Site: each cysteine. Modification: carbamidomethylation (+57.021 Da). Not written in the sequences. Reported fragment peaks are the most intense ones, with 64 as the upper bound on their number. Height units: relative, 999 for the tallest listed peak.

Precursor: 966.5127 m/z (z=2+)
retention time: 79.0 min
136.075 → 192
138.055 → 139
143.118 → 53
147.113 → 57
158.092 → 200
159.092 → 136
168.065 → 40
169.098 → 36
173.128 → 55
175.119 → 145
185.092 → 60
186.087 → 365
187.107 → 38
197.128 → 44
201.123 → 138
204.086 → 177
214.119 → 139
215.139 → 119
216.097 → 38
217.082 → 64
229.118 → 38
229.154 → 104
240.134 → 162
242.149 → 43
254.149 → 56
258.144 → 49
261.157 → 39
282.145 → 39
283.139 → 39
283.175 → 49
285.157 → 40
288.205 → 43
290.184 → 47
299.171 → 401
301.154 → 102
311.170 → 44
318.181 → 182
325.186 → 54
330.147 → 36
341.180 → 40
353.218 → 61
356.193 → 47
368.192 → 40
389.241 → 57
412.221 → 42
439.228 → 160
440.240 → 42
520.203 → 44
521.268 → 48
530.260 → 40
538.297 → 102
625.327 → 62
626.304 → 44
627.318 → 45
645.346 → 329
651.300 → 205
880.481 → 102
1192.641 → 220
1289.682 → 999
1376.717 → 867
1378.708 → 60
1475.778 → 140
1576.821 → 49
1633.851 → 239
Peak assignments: 175.12 [y1] | 288.21 [y2] | 880.48 [y8] | 1192.64 [y11] | 1289.68 [y12] | 645.35 [y12(2+)] | 1376.72 [y13] | 1475.78 [y14] | 1576.82 [y15] | 1633.85 [y16] | 186.09 [b2] | 299.17 [b3] | 356.19 [b4] | 282.15 [b3-17] | 439.23 [b5-18] | 538.30 [b6-18] | 625.33 [b7-18] | 158.09 [a2] | 169.10 [int VS-18] | 173.13 [int TV-28] | 185.09 [int SP] | 187.11 [int VS] | 201.12 [int TV] | 216.10 [int SQ] | 240.13 [int GTV-18] | 242.15 [int AIG] | 258.14 [int GTV] | 136.08 [immonium Y]
Possible sequences: {"NAIGTVSPPSQSSGYVVIR": "confident, 99%"}
Molecular formula: C84H138N24O28; Mass error: -0.2 ppm; Cleavages seen: 10 of 18; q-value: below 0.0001; Neutral mass: 1931.011 Da

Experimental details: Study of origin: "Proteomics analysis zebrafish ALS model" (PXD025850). Taxon: Danio rerio. Conditions of this sample: material: whole larvae; time: 6 days post fertilization. Enzyme used for proteolysis: trypsin. The experiment used Q Exactive as its mass spectrometer.